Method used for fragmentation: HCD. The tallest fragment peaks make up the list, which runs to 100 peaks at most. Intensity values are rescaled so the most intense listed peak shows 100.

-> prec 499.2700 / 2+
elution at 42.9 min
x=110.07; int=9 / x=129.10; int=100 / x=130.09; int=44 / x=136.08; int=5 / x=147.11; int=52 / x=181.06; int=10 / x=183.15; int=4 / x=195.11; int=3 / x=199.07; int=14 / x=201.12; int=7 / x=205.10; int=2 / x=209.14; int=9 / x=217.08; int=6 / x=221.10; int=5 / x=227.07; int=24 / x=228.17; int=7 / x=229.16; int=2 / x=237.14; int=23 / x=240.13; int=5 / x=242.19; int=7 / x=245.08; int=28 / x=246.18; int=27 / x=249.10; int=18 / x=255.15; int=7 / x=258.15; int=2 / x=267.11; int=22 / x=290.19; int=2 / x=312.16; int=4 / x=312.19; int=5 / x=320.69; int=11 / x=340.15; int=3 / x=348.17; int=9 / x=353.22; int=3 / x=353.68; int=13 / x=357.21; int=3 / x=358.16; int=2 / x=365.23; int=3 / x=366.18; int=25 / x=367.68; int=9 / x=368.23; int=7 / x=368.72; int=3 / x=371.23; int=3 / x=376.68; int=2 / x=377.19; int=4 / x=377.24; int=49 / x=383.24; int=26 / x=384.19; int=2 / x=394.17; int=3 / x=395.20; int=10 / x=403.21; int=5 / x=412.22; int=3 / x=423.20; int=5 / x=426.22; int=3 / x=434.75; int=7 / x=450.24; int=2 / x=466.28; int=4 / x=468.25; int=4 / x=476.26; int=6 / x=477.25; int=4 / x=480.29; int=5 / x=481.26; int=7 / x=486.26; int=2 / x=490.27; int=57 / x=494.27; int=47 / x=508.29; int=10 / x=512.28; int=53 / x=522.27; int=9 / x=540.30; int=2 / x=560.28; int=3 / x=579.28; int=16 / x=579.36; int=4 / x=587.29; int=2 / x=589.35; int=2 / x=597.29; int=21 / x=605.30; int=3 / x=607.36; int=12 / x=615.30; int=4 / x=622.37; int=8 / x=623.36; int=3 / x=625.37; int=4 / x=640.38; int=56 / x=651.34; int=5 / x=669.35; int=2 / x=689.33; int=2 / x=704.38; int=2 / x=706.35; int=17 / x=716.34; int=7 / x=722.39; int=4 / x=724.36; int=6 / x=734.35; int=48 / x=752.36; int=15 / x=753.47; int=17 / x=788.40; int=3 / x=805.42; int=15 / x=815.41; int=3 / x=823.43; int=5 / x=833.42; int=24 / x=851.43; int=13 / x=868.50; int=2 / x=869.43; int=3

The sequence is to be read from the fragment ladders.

A precursor at m/z 499.2700 with charge 2+ means a neutral mass of 996.525 Da.

y series, C-terminal end first, starting from the mass of water plus a proton (19.018):
y1 147.11: +128.09 = K
y2 246.18: +99.07 = V
y3 383.24: +137.06 = H
y4 512.28: +129.04 = E
y5 640.38: +128.10 = K
y6 753.47: +113.09 = L/I
y7 868.50: +115.03 = D
The whole peptide (MH+) lies 129.03 above the last y ion, matching E

b series, read from the N-terminus, starting from a proton (1.007):
b2 245.08: +244.07 = a mass that would fit D + E, or M(+15.99) + P
b3 358.16: +113.08 = L/I
b4 486.26: +128.10 = K
b5 615.30: +129.04 = E
b6 752.36: +137.06 = H
b7 851.43: +99.07 = V
Gap from the last b ion to MH+ - H2O: 128.09 = K

Peptide: EDIKEHVK | calculated mass: 996.524 Da. Caveat: nothing in these steps tells L from I.

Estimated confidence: very high, 99%
Fragment matches: y1 at 147.11 | y2 at 246.18 | y3 at 383.24 | y4 at 512.28 | y5 at 640.38 | y5 2+ at 320.69 | y6 at 753.47 | y6 2+ at 377.24 | y7 at 868.50 | y7 2+ at 434.75 | b2 at 245.08 | b3 at 358.16 | b4 at 486.26 | b5 at 615.30 | b6 at 752.36 | b6 2+ at 376.68 | b7 at 851.43 | b7 2+ at 426.22 | y1-H2O at 129.10 | y1-NH3 at 130.09 | y2-H2O at 228.17 | y2-NH3 at 229.16 | y3-H2O at 365.23 | y4-H2O at 494.27 | y5-H2O at 622.37 | y5-NH3 at 623.36 | y6-H2O 2+ at 368.23 | y6-NH3 2+ at 368.72 | b2-H2O at 227.07 | b3-H2O at 340.15 | b4-H2O at 468.25 | b5-H2O at 597.29 | b6-H2O at 734.35 | b6-H2O 2+ at 367.68 | b7-H2O at 833.42 | a2 at 217.08 | a6 at 724.36 | a7 at 823.43 | parent-H2O 2+ at 490.27 | int. HV-CO at 209.14 | int. HV at 237.14 | int. KE-H2O at 240.13 | int. IK at 242.19 | int. EH-H2O at 249.10 | int. KE at 258.15 | int. EH at 267.11 | int. EHV-H2O at 348.17 | int. IKE-H2O at 353.22 | int. DIK at 357.21 | int. EHV at 366.18 | int. IKE at 371.23 | int. KEH-H2O at 377.19 | int. KEH at 395.20 | int. IKEH at 508.29 | imm(H) at 110.07